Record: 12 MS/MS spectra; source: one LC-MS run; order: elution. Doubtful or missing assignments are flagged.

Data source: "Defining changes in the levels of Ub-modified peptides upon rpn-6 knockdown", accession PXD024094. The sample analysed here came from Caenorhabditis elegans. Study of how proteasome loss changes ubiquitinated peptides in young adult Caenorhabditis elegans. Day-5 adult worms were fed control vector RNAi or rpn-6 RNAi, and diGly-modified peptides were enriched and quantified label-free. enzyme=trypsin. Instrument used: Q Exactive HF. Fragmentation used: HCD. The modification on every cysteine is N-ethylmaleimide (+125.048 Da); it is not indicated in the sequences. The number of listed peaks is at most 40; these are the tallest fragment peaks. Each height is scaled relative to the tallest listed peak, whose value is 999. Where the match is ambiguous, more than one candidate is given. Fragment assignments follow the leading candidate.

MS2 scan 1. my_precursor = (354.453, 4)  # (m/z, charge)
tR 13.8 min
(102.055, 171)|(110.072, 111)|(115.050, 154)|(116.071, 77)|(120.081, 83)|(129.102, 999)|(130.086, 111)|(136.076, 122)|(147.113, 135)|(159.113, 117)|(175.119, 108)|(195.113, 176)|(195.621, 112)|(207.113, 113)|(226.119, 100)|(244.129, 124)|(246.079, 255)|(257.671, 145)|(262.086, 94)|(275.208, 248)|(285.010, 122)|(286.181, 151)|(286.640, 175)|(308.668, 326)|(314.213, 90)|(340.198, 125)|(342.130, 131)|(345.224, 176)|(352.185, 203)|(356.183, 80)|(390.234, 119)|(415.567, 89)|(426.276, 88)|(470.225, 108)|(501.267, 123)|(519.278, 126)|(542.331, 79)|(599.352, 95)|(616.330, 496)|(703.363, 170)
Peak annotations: 147.11 [y1 +K]; 275.21 [y2 +K]; 390.23 [y3 +D]; 195.62 [y3²⁺]; 519.28 [y4 +E]; 616.33 [y5 +P]; 308.67 [y5²⁺]; 703.36 [y6 +S]; 352.19 [y6²⁺]; 599.35 [b4]; 129.10 [y1-H2O]; 130.09 [y1-NH3]; 501.27 [y4-H2O]; 342.13 [PED internal]; 470.23 [PEDK internal]; 102.06 [E immonium]
Interpretation: LKDK[GG]ISPEDKK
Chance of being right: 65%
Other candidates: LK[GG]DKISPEDKK (35%)
Species: Caenorhabditis elegans; Precursor neutral mass: 1413.783 Da

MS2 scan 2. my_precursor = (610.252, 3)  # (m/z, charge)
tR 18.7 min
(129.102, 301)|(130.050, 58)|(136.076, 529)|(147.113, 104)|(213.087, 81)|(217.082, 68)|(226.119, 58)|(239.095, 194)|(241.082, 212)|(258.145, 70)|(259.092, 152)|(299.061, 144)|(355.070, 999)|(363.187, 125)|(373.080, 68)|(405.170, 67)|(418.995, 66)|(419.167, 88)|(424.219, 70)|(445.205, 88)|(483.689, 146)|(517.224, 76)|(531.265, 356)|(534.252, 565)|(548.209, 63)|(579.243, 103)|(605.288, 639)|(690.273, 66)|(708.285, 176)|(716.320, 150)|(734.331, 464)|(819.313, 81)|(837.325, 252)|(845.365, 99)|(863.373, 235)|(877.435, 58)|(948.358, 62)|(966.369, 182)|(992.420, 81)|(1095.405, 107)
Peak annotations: 147.11 [y1 +K]; 363.19 [y3 +SE]; 534.25 [y5 +GN]; 605.29 [y6 +A]; 734.33 [y7 +E]; 863.37 [y8 +E]; 992.42 [y9 +E]; 579.24 [b5]; 708.29 [b6 +E]; 837.33 [b7 +E]; 419.17 [b7²⁺]; 966.37 [b8 +E]; 483.69 [b8²⁺]; 1095.41 [b9 +E]; 548.21 [b9²⁺]; 129.10 [y1-H2O]; 258.15 [y2-H2O]; 517.22 [y5-NH3]; 716.32 [y7-H2O]; 845.37 [y8-H2O]; 690.27 [b6-H2O]; 819.31 [b7-H2O]; 948.36 [b8-H2O]; 217.08 [SE internal]; 241.08 [EE-H2O internal]; 259.09 [EE internal]; 136.08 [Y immonium]
Interpretation: YGKDDEEEEEAGNSEK
Chance of being right: 99%
PTMs: none; Monoisotopic mass: 1827.7283 Da; Intensity explained: 69%; Backbone bonds with an ion: 9 of 15; Species: Caenorhabditis elegans; Precursor neutral mass: 1827.734 Da

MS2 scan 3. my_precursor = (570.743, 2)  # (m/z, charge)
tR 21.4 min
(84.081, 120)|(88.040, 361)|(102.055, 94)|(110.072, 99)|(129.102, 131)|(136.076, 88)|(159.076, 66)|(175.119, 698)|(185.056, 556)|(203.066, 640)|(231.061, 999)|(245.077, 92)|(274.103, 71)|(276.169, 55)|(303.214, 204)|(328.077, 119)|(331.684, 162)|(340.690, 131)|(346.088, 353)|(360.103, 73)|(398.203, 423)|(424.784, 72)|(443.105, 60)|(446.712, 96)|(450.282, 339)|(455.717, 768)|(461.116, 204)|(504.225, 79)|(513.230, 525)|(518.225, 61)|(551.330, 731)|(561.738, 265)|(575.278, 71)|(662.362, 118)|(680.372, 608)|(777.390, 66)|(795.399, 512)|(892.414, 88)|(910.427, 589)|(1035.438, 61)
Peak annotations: 175.12 [y1 +R]; 303.21 [y2 +K]; 450.28 [y3 +F]; 551.33 [y4 +T]; 276.17 [y4²⁺]; 680.37 [y5 +E]; 340.69 [y5²⁺]; 795.40 [y6 +D]; 398.20 [y6²⁺]; 910.43 [y7 +D]; 455.72 [y7²⁺]; 513.23 [y8²⁺ +D]; 231.06 [b2 +DD]; 346.09 [b3 +D]; 461.12 [b4 +D]; 662.36 [y5-H2O]; 331.68 [y5-H2O²⁺]; 777.39 [y6-H2O]; 892.41 [y7-H2O]; 446.71 [y7-H2O²⁺]; 504.23 [y8-H2O²⁺]; 328.08 [b3-H2O]; 443.11 [b4-H2O]; 88.04 [a1]; 203.07 [a2]; 561.74 [parent-H2O²⁺]; 245.08 [DE internal]; 360.10 [DDE internal]; 84.08 [K-NH3 immonium]; 102.06 [E immonium]
Interpretation: DDDDETFKR
Chance of being right: 99%
PTMs: none; Monoisotopic mass: 1139.4731 Da; Intensity explained: 88%; Backbone bonds with an ion: 8 of 8; Species: Caenorhabditis elegans; Precursor neutral mass: 1139.471 Da

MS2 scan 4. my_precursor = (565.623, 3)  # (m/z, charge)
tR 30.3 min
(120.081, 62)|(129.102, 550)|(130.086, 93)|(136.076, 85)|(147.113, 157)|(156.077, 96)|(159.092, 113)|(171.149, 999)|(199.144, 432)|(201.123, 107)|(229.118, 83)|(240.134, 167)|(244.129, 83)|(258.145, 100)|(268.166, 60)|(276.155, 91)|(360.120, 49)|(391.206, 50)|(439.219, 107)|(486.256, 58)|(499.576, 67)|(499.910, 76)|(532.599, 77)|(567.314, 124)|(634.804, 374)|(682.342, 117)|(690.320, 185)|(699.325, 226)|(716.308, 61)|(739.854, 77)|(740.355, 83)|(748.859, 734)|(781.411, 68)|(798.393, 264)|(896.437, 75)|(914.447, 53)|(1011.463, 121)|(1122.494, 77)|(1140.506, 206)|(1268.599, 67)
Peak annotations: 147.11 [y1 +K]; 276.16 [y2 +E]; 439.22 [y3 +Y]; 567.31 [y4 +K]; 682.34 [y5 +D]; 781.41 [y6 +V]; 391.21 [y6²⁺]; 896.44 [y7 +D]; 1011.46 [y8 +D]; 1140.51 [y9 +E]; 1268.60 [y10 +K]; 634.80 [y10²⁺]; 699.33 [y11²⁺ +E]; 748.86 [y12²⁺ +V]; 499.58 [y12³⁺]; 798.39 [y13²⁺ +V]; 532.60 [y13³⁺]; 199.14 [b2 +VV]; 914.45 [b8]; 129.10 [y1-H2O]; 130.09 [y1-NH3]; 258.15 [y2-H2O]; 1122.49 [y9-H2O]; 690.32 [y11-H2O²⁺]; 739.85 [y12-H2O²⁺]; 171.15 [a2]; 201.12 [VE-CO internal]; 229.12 [VE internal]; 244.13 [DK internal]; 486.26 [VEKE internal]; 136.08 [Y immonium]; 499.91 [y12³⁺ iso1]; 740.36 [y12-H2O²⁺ iso1]
Interpretation: VVVEKEDDVDKYEK
Chance of being right: 99%
PTMs: none; Monoisotopic mass: 1693.8410 Da; Intensity explained: 91%; Backbone bonds with an ion: 13 of 13; Species: Caenorhabditis elegans; Precursor neutral mass: 1693.847 Da

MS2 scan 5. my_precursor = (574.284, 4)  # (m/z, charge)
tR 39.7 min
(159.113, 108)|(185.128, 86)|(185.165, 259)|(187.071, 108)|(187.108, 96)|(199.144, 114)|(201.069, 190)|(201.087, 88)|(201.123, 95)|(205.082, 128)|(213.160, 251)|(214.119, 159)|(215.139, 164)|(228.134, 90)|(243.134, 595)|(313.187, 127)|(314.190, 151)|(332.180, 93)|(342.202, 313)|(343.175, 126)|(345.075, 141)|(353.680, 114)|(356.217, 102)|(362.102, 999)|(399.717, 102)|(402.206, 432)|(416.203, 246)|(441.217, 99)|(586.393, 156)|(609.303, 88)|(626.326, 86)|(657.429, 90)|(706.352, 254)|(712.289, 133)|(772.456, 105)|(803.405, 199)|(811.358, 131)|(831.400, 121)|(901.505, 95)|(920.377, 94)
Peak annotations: 586.39 [y5]; 657.43 [y6 +A]; 772.46 [y7 +D]; 901.51 [y8 +E]; 187.11 [b2 +VS]; 811.36 [b8]; 159.11 [a2]
Interpretation: VSSAHEEAPVADAEEDAPLTKK
Chance of being right: 90%
PTMs: none; Monoisotopic mass: 2293.1074 Da; Intensity explained: 11%; Backbone bonds with an ion: 6 of 21; Species: Caenorhabditis elegans; Precursor neutral mass: 2293.107 Da

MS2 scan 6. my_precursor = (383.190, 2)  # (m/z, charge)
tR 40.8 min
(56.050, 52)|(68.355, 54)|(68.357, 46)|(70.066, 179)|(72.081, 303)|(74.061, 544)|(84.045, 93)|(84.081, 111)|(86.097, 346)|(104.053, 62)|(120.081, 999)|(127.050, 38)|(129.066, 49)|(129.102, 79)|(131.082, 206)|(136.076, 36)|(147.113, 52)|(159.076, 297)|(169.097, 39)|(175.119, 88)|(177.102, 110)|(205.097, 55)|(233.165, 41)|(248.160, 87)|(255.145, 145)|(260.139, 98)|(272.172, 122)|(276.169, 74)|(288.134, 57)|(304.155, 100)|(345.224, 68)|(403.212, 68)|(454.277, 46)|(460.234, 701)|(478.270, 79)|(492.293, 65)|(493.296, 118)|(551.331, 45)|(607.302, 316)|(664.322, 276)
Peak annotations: 175.12 [y1 +R]; 272.17 [y2 +P]; 403.21 [y3 +M]; 460.23 [y4 +G]; 607.30 [y5 +F]; 304.16 [y5²⁺]; 664.32 [y6 +G]; 159.08 [b2 +TG]; 255.15 [y2-NH3]; 288.13 [b3-H2O]; 74.06 [a1]; 131.08 [a2]; 177.10 [GF-CO internal]; 205.10 [GF internal]; 70.07 [P immonium]; 104.05 [M immonium]; 120.08 [F immonium]
Interpretation: TGFGMPR
Chance of being right: 99%
PTMs: none; Monoisotopic mass: 764.3639 Da; Intensity explained: 68%; Backbone bonds with an ion: 6 of 6; Precursor neutral mass: 764.365 Da

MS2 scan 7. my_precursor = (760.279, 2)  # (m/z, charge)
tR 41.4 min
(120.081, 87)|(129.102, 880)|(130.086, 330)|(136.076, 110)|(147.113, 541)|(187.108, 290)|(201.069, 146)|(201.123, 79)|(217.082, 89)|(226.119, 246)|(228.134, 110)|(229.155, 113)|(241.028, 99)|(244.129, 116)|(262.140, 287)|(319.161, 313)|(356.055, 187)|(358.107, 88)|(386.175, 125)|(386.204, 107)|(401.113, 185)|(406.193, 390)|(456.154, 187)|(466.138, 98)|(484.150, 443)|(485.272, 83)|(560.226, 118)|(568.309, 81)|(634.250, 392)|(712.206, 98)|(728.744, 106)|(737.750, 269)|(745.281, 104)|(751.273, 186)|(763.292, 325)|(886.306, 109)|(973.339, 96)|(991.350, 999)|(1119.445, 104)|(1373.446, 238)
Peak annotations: 147.11 [y1 +K]; 262.14 [y2 +D]; 319.16 [y3 +G]; 406.19 [y4 +S]; 634.25 [y5 +C]; 763.29 [y6 +E]; 991.35 [y7 +C]; 1119.45 [y8 +K]; 560.23 [y8²⁺]; 401.11 [b3 +CGD]; 886.31 [b6 +KCE]; 1373.45 [b10]; 129.10 [y1-H2O]; 130.09 [y1-NH3]; 244.13 [y2-H2O]; 745.28 [y6-H2O]; 973.34 [y7-H2O]; 201.07 [a1]; 751.27 [parent-H2O²⁺]; 358.11 [CE internal]
Interpretation: CGDKCECSGDK
Chance of being right: 99%
PTMs: only the fixed ones; Monoisotopic mass: 1518.5425 Da; Intensity explained: 66%; Backbone bonds with an ion: 8 of 10; Species: Caenorhabditis elegans; Precursor neutral mass: 1518.543 Da

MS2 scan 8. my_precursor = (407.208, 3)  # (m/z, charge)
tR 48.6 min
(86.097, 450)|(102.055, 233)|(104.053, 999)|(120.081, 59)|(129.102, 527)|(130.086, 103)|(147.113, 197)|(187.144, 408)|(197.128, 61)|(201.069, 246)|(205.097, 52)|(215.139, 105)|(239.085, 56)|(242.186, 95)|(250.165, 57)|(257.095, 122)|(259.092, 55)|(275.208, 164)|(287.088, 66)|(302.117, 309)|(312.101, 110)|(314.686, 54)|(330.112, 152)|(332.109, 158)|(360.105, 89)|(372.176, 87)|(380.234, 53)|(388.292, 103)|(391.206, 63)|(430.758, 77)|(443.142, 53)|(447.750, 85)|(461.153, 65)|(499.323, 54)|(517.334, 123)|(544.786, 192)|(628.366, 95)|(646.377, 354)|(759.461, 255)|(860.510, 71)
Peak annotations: 147.11 [y1 +K]; 275.21 [y2 +K]; 388.29 [y3 +L]; 517.33 [y4 +E]; 646.38 [y5 +E]; 759.46 [y6 +I]; 380.23 [y6²⁺]; 860.51 [y7 +T]; 430.76 [y7²⁺]; 544.79 [y8²⁺ +C]; 360.11 [b2 +MC]; 461.15 [b3 +T]; 129.10 [y1-H2O]; 130.09 [y1-NH3]; 499.32 [y4-H2O]; 250.17 [y4-H2O²⁺]; 628.37 [y5-H2O]; 314.69 [y5-H2O²⁺]; 443.14 [b3-H2O]; 332.11 [a2]; 187.14 [TI-CO internal]; 197.13 [TI-H2O internal]; 215.14 [TI internal]; 242.19 [LK internal]; 259.09 [EE internal]; 302.12 [CT-CO internal]; 312.10 [CT-H2O internal]; 330.11 [CT internal]; 372.18 [IEE internal]; 86.10 [L/I immonium]; 102.06 [E immonium]; 104.05 [M immonium]
Interpretation: MCTIEELKK
Chance of being right: 99%
PTMs: only the fixed ones; Monoisotopic mass: 1218.5988 Da; Intensity explained: 89%; Backbone bonds with an ion: 8 of 8; Precursor neutral mass: 1218.602 Da

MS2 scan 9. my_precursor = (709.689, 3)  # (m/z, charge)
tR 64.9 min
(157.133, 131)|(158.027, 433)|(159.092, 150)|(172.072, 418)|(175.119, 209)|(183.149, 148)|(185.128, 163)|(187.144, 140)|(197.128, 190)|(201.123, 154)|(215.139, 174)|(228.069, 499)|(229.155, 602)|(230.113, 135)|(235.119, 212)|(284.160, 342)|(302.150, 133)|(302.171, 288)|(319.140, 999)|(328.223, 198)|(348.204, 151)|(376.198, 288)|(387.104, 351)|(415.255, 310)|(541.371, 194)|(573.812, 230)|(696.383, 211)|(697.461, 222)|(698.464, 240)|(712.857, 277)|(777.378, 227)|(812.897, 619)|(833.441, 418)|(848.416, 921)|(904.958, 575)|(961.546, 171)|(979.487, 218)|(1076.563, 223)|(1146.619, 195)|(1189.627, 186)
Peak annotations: 175.12 [y1 +R]; 696.38 [y5]; 833.44 [y6 +H]; 1146.62 [y9 +GQK]; 573.81 [y9²⁺]; 712.86 [y11²⁺ +YD]; 777.38 [y12²⁺ +E]; 812.90 [y13²⁺ +A]; 848.42 [y14²⁺ +A]; 904.96 [y15²⁺ +L]; 172.07 [b2 +NG]; 319.14 [b3 +F]; 157.13 [LA-CO internal]; 185.13 [LA internal]
Interpretation: NGFLAAEYDGQKHNFLFR
Chance of being right: 99%
PTMs: none; Monoisotopic mass: 2126.0334 Da; Intensity explained: 47%; Backbone bonds with an ion: 10 of 17; Species: Caenorhabditis elegans; Precursor neutral mass: 2126.045 Da

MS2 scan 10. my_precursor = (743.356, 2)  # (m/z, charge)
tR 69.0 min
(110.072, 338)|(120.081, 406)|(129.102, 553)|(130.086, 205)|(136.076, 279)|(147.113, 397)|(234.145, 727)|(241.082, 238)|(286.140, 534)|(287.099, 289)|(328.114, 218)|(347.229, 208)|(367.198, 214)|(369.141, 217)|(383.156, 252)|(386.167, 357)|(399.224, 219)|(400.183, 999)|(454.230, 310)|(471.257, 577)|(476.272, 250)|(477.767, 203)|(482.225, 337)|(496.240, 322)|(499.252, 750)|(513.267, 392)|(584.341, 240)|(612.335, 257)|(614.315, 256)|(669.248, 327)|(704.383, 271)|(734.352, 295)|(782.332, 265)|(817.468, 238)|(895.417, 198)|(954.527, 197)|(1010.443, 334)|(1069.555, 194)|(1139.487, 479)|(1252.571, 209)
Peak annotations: 147.11 [y1 +K]; 234.15 [y2 +S]; 347.23 [y3 +L]; 476.27 [y4 +E]; 704.38 [y6 +LD]; 817.47 [y7 +L]; 954.53 [y8 +H]; 477.77 [y8²⁺]; 1069.56 [y9 +D]; 614.32 [y11²⁺ +SA]; 669.25 [b6]; 782.33 [b7 +L]; 895.42 [b8 +L]; 1010.44 [b9 +D]; 1139.49 [b10 +E]; 1252.57 [b11 +L]; 129.10 [y1-H2O]; 130.09 [y1-NH3]; 241.08 [b2-H2O]; 328.11 [b3-H2O]; 734.35 [parent-H2O²⁺]; 110.07 [H immonium]
Interpretation: [Acetyl]-SESADHLLDELSK
Chance of being right: 99%
PTMs: acetylation on the N-terminus; Monoisotopic mass: 1484.6995 Da; Intensity explained: 49%; Backbone bonds with an ion: 10 of 12; Species: Caenorhabditis elegans; Precursor neutral mass: 1484.697 Da

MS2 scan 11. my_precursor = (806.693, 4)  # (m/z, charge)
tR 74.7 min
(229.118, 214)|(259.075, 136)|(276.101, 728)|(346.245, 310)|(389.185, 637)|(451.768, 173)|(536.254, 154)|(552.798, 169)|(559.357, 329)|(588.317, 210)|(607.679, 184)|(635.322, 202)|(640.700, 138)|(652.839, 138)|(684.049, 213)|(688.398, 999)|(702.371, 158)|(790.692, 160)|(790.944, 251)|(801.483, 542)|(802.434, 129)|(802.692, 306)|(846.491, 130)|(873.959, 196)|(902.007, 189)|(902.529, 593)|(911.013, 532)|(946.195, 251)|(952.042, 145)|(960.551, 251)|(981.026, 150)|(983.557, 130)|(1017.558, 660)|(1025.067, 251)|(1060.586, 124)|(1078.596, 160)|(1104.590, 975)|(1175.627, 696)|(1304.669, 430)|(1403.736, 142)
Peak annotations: 346.25 [y3 +KAK]; 559.36 [y5 +NV]; 688.40 [y6 +E]; 801.48 [y7 +I]; 902.53 [y8 +T]; 451.77 [y8²⁺]; 1017.56 [y9 +D]; 1104.59 [y10 +S]; 552.80 [y10²⁺]; 1175.63 [y11 +A]; 588.32 [y11²⁺]; 1304.67 [y12 +E]; 652.84 [y12²⁺]; 1403.74 [y13 +V]; 702.37 [y13²⁺]; 873.96 [y16²⁺ +TLE]; 981.03 [y18²⁺ +TI]; 983.56 [y27³⁺]; 276.10 [b2 +M[Oxidation]Q]; 389.19 [b3 +I]; 536.25 [b4 +F]; 635.32 [b5 +V]; 1078.60 [b9]; 846.49 [b15²⁺]; 911.01 [b16²⁺ +E]; 607.68 [b16³⁺]; 960.55 [b17²⁺ +V]; 640.70 [b17³⁺]; 1025.07 [b18²⁺ +E]; 1060.59 [b19²⁺ +A]; 259.08 [b2-NH3]; 902.01 [b16-H2O²⁺]; 952.04 [b17-NH3²⁺]; 790.69 [parent-CH4SO⁴⁺]; 802.43 [parent-NH3⁴⁺]; 229.12 [EV internal]; 790.94 [parent-CH4SO⁴⁺ iso1]
Interpretation: M[Oxidation]QIFVKTLTGKTITLEVEASDTIENVKAK
Chance of being right: 99%
PTMs: oxidation on M1; Monoisotopic mass: 3222.7421 Da; Intensity explained: 94%; Backbone bonds with an ion: 18 of 28; Precursor neutral mass: 3222.743 Da

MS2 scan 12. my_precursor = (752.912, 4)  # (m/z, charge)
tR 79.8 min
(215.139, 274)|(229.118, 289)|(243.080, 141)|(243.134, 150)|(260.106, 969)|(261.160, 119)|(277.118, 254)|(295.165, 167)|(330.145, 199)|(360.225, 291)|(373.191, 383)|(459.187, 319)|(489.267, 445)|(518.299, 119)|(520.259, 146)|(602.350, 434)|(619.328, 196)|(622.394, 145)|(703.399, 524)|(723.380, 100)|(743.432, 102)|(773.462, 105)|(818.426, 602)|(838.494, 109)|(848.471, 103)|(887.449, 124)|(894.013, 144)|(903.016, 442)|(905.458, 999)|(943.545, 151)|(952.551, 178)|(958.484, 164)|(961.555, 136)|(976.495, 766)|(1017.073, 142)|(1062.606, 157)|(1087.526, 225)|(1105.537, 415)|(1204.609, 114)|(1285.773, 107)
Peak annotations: 360.23 [y3 +NVK]; 489.27 [y4 +E]; 602.35 [y5 +I]; 703.40 [y6 +T]; 818.43 [y7 +D]; 905.46 [y8 +S]; 976.50 [y9 +A]; 1105.54 [y10 +E]; 1204.61 [y11 +V]; 260.11 [b2 +MQ]; 373.19 [b3 +I]; 520.26 [b4 +F]; 619.33 [b5 +V]; 848.47 [b7 +KT]; 961.56 [b8 +L]; 1062.61 [b9 +T]; 838.49 [b15²⁺]; 903.02 [b16²⁺ +E]; 952.55 [b17²⁺ +V]; 1017.07 [b18²⁺ +E]; 887.45 [y8-H2O]; 958.48 [y9-H2O]; 1087.53 [y10-H2O]; 243.08 [b2-NH3]; 943.55 [b8-H2O]; 894.01 [b16-H2O²⁺]; 215.14 [TL internal]; 229.12 [EV internal]; 243.13 [LE internal]; 261.16 [IF internal]
Interpretation: MQIFVKTLTGKTITLEVEASDTIENVK
Chance of being right: 99%
PTMs: none; Monoisotopic mass: 3007.6151 Da; Intensity explained: 85%; Backbone bonds with an ion: 17 of 26; Precursor neutral mass: 3007.619 Da